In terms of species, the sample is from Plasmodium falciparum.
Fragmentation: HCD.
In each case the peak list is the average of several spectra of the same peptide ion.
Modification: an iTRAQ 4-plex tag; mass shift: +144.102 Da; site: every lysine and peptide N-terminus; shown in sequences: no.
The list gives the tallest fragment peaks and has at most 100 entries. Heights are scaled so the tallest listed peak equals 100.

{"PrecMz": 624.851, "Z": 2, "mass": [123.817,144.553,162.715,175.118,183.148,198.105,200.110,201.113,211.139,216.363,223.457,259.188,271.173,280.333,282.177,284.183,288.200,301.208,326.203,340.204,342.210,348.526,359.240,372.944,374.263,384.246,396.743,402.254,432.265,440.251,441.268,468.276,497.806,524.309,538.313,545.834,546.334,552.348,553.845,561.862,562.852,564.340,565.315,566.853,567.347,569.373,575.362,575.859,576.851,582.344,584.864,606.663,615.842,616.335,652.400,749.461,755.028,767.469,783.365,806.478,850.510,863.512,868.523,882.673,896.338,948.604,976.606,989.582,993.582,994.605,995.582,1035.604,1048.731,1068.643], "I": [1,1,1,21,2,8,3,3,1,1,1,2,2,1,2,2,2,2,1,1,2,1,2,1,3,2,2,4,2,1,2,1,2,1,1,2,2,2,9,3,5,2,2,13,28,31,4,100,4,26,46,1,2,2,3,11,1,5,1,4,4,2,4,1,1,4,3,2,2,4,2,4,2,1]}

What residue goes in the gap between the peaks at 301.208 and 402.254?
The difference is 101.046, which corresponds to threonine (T), residue mass 101.048.

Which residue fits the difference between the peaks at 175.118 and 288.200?
Peak-to-peak difference 113.082; matches leucine or isoleucine (L/I), residue mass 113.084.

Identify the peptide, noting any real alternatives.
RTPT[+79.9663]PLALR 0.95

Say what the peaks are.
175.118 y1; 183.148 internal PL-CO; 211.139 internal PL; 271.173 y2-NH3; 282.177 internal PLA; 288.200 y2; 301.208 b1; 340.204 b5-H3PO4^2+; 342.210 y3-NH3; 359.240 y3; 374.263 a2; 384.246 b2-H2O; 396.743 b6-H3PO4^2+; 402.254 b2; 432.265 b7-H3PO4^2+; 552.348 y5-NH3; 569.373 y5; 575.859 precursor-H3PO4^2+; 582.344 b4-H3PO4; 615.842 precursor-H2O^2+; 616.335 precursor-NH3^2+; 749.461 y7-H3PO4; 850.510 y8-H3PO4; 863.512 b7-H3PO4; 976.606 b8-H3PO4